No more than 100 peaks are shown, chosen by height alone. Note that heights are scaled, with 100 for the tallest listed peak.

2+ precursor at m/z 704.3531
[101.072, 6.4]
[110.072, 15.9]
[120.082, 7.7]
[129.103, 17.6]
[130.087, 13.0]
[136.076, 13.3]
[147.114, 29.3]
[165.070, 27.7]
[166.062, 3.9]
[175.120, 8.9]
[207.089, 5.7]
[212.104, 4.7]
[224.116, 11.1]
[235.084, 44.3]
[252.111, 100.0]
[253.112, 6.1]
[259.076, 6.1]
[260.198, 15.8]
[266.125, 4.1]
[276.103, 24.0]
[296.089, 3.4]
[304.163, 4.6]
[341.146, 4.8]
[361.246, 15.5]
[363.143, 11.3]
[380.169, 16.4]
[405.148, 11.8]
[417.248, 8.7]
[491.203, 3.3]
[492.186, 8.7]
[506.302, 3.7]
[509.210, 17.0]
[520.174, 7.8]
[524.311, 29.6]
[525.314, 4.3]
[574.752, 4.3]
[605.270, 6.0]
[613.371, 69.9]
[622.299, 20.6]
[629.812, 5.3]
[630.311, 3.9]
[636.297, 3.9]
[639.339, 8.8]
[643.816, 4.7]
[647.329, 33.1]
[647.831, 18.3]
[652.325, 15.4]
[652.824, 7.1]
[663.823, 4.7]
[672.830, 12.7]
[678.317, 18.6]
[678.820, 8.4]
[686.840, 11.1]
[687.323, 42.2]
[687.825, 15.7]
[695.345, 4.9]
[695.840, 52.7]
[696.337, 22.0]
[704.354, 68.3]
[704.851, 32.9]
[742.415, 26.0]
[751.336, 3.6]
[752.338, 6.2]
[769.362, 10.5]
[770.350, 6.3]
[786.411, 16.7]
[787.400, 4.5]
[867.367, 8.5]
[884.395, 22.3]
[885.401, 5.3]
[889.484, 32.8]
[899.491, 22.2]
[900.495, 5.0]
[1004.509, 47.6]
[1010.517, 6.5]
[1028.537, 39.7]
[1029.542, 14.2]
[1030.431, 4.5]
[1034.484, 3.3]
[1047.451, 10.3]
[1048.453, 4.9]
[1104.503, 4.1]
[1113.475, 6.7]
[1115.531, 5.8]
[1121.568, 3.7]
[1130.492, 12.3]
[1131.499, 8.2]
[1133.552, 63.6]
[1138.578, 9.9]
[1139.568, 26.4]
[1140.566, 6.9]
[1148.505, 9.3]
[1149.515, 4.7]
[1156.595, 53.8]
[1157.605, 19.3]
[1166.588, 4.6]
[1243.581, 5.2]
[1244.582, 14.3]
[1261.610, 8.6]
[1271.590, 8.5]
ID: NHQELFDYTIK
Certainty: near certain, 99%
PTMs: none; Theoretical neutral mass: 1406.6830 Da; Precursor mass error: +6.1 ppm; Intensity explained: 63%; Backbone bonds with an ion: 10 of 10; Observed mass: 1406.692 Da; Order not fixed by the main ion series: none
What each peak is: 101.072 = immonium Q, 110.072 = immonium H, 120.082 = immonium F, 129.103 = y1-H2O, 130.087 = y1-NH3, 136.076 = immonium Y, 147.114 = y1, 224.116 = a2, 235.084 = b2-NH3, 252.111 = b2, 253.112 = b2 isotope, 260.198 = y2, 266.125 = HQ internal, 361.246 = y3, 363.143 = b3-NH3, 380.169 = b3, 491.203 = b4-H2O, 492.186 = b4-NH3, 506.302 = y4-H2O, 509.210 = b4, 524.311 = y4, 525.314 = y4 isotope, 574.752 = b9²⁺, 605.270 = b5-NH3, 622.299 = b5, 639.339 = y5, 647.329 = y10²⁺, 647.831 = y10²⁺ isotope, 695.345 = precursor-H2O²⁺, 695.840 = precursor-NH3²⁺, 696.337 = precursor-NH3²⁺ isotope, 704.354 = precursor²⁺, 704.851 = precursor²⁺ isotope, 752.338 = b6-NH3, 769.362 = b6, 786.411 = y6, 867.367 = b7-NH3, 884.395 = b7, 885.401 = b7 isotope, 899.491 = y7, 900.495 = y7 isotope, 1010.517 = y8-H2O, 1028.537 = y8, 1029.542 = y8 isotope, 1030.431 = b8-NH3, 1047.451 = b8, 1048.453 = b8 isotope, 1130.492 = b9-H2O, 1131.499 = b9-H2O isotope, 1138.578 = y9-H2O, 1139.568 = y9-NH3, 1140.566 = y9-NH3 isotope, 1148.505 = b9, 1149.515 = b9 isotope, 1156.595 = y9, 1157.605 = y9 isotope, 1243.581 = b10-H2O

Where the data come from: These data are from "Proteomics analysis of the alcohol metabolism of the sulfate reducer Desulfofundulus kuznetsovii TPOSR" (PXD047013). Organism(s): Desulfofundulus sp. TPOSR. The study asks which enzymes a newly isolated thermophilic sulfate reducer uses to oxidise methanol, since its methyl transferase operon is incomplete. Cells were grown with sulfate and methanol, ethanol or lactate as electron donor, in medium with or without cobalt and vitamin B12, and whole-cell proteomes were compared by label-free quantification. Sample conditions: strain: TPOSR (DSM 110707); genome: GCF_011393055.1; material: cells; treatment: methanol (20 mM) as electron donor; time: mid-exponential phase. Cleaved with trypsin. The measurements used Orbitrap Exploris 480 as the mass spectrometer and HCD for fragmentation.